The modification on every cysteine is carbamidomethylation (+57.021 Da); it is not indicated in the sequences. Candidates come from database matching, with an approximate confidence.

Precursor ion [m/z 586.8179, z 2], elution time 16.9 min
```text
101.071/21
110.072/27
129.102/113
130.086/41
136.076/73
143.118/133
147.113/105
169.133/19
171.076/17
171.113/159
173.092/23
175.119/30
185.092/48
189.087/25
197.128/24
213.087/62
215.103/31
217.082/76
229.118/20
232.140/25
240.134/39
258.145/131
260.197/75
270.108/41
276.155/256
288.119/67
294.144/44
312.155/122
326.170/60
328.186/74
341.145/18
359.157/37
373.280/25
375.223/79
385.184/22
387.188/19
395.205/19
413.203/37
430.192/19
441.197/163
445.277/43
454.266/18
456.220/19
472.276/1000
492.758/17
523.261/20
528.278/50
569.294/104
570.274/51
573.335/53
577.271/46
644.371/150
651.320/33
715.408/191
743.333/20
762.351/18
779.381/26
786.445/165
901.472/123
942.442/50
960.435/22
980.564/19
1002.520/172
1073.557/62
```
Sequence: VATN[+0.9840]AAAQNAIK
Match confidence: 99%
Mods: deamidation on N4
Calculated monoisotopic mass: 1171.6197 Da
Mass error: +1.3 ppm
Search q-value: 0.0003
Source protein: Talin-2 (TLN2, Q9Y4G6)
Protein positions: 902-913
Measured neutral mass: 1171.621 Da
Residues whose order the peaks leave open: N9-A10
Marked peaks:
```text
101.071/21 imm Q
110.072/27 ?
129.102/113 y1-H2O
130.086/41 y1-NH3
136.076/73 ?
143.118/133 a2
147.113/105 y1
169.133/19 ?
171.076/17 ?
171.113/159 b2
173.092/23 ?
175.119/30 ?
185.092/48 ?
189.087/25 ?
197.128/24 ?
213.087/62 ?
215.103/31 ?
217.082/76 ?
229.118/20 ?
232.140/25 ?
240.134/39 ?
258.145/131 ?
260.197/75 y2
270.108/41 int(ATN[+0.9840]-H2O)
276.155/256 ?
288.119/67 int(ATN[+0.9840])
294.144/44 ?
312.155/122 ?
326.170/60 ?
328.186/74 ?
341.145/18 ?
359.157/37 int(ATN[+0.9840]A)
373.280/25 ?
375.223/79 ?
385.184/22 int(AAQN)
387.188/19 b4
395.205/19 ?
413.203/37 ?
430.192/19 ?
441.197/163 b5-NH3
445.277/43 y4
454.266/18 ?
456.220/19 ?
472.276/1000 ?
492.758/17 y10-H2O^2
523.261/20 ?
528.278/50 y11-H2O^2
569.294/104 ?
570.274/51 ?
573.335/53 y5
577.271/46 ?
644.371/150 y6
651.320/33 ?
715.408/191 y7
743.333/20 ?
762.351/18 ?
779.381/26 ?
786.445/165 y8
901.472/123 y9
942.442/50 ?
960.435/22 ?
980.564/19 ?
1002.520/172 y10
1073.557/62 y11
```

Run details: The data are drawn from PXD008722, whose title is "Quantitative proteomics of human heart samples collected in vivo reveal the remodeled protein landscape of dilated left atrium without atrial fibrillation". organism=Homo sapiens. Conditions of this sample: material: right atrium biopsy; clinical group: mitral valve regurgitation; fraction: 6. Proteolysis was carried out with trypsin. Recorded with HCD fragmentation (instrument: Q Exactive).